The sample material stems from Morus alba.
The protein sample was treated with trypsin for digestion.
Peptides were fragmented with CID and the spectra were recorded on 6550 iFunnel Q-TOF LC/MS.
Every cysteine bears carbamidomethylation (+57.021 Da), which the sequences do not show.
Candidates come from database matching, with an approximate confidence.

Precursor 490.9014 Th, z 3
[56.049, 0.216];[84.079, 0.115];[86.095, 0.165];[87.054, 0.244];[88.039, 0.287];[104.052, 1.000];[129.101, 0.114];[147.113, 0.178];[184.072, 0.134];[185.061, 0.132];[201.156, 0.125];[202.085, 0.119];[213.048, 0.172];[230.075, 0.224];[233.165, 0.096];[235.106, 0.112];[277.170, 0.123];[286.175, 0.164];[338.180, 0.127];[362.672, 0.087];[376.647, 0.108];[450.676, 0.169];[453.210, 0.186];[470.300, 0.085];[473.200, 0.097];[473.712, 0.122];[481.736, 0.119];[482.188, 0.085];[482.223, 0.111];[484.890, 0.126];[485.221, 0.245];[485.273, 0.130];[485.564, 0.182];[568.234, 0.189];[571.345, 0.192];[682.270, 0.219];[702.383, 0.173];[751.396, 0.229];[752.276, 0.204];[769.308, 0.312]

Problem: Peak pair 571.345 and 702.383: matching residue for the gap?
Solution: A gap of 131.038 fits methionine (M), residue mass 131.040.

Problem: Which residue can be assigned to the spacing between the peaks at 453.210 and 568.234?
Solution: Gap of 115.024 observed, consistent with residue mass 115.027 for aspartate (D).

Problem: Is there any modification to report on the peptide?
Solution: No, none.

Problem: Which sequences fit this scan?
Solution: KLVETMSNDDYR
Reliability: 0.99
Other candidates: nothing close

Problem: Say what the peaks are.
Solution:
84.079,imm K-NH3
86.095,imm L/I
87.054,imm N
88.039,imm D
104.052,imm M
230.075,internal ND
277.170,b5-H2O^2
286.175,b5^2
338.180,y2
376.647,y6-NH3^2
450.676,y7^2
453.210,y3
470.300,b4
484.890,prec-H2O^3
485.221,prec-NH3^3
568.234,y4
571.345,b5
682.270,y5
702.383,b6
752.276,y6-NH3
769.308,y6

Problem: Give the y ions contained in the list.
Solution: y2, y3, y4, y5, y6 and y7.

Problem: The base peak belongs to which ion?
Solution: m/z 104.052 represents imm M, namely the immonium ion of methionine.